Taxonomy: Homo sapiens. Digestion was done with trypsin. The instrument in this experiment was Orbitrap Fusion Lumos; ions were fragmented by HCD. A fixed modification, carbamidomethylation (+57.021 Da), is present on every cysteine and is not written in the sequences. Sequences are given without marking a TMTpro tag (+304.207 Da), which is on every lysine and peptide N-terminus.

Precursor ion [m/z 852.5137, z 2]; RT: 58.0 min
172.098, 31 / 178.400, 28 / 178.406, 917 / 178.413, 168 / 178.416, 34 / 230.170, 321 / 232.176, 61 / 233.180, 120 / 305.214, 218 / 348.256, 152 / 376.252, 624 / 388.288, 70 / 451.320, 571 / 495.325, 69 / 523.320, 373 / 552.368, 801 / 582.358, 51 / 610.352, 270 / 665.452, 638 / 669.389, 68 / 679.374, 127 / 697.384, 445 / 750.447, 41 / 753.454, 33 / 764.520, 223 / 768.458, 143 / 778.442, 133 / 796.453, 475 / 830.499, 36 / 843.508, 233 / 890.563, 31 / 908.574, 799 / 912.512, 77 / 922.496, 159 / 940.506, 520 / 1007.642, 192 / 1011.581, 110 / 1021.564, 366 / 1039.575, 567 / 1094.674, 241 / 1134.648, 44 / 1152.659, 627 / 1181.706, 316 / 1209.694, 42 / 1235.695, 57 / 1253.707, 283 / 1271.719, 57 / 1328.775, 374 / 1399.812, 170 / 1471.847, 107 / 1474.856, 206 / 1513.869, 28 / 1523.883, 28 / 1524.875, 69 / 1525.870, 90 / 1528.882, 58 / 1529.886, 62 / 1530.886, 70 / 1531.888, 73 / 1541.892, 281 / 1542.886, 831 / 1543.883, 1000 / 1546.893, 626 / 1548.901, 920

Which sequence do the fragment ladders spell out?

Precursor neutral mass is 1703.013 Da (m/z 852.5137, charge state 2+).

y-ion ladder, read starting at the C-terminus, from H2O plus a proton (19.018):
y1 451.320: +432.302 = K(+304.21)
y2 552.368: +101.048 = T
y3 665.452: +113.084 = L/I
y4 764.520: +99.068 = V
y6 908.574: +144.054 = a gap (could be G + S, in either order)
y7 1007.642: +99.068 = V
y8 1094.674: +87.032 = S
y9 1181.706: +87.032 = S
y10 1328.775: +147.069 = F
Whole peptide (MH+) minus the last y ion: 375.25 = A with the terminal +304.21

b ions, from the N-terminus, starting at a proton (1.007):
b1 376.252: +375.245 = A with the terminal +304.21
b2 523.320: +147.068 = F
b3 610.352: +87.032 = S
b4 697.384: +87.032 = S
b5 796.453: +99.069 = V
b7 940.506: +144.053 = a gap (could be G + S, in either order)
b8 1039.575: +99.069 = V
b9 1152.659: +113.084 = L/I
b10 1253.707: +101.048 = T
Delta mass, final b ion to full peptide (MH+ minus water): 432.30 = K(+304.21)

Combined: AFSSV(144.053 Da)VLTK. These steps give only the mass of each gap. L = Leu or Ile.

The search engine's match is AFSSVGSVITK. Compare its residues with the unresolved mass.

144.053 Da is GS, whose residues add up to 144.053.
The peptide's calculated mass is 1703.011 Da.

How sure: 0.99
Fragment matches: 305.214 whole tag, 348.256 a1, 376.252 b1, 451.320 y1, 495.325 a2, 523.320 b2, 552.368 y2, 582.358 a3, 610.352 b3, 665.452 y3, 669.389 a4, 679.374 b4-H2O, 697.384 b4, 764.520 y4, 768.458 a5, 778.442 b5-H2O, 796.453 b5, 843.508 precursor-H2O++, 890.563 y6-H2O, 908.574 y6, 912.512 a7, 922.496 b7-H2O, 940.506 b7, 1007.642 y7, 1011.581 a8, 1021.564 b8-H2O, 1039.575 b8, 1094.674 y8, 1134.648 b9-H2O, 1152.659 b9, 1181.706 y9, 1235.695 b10-H2O, 1253.707 b10, 1328.775 y10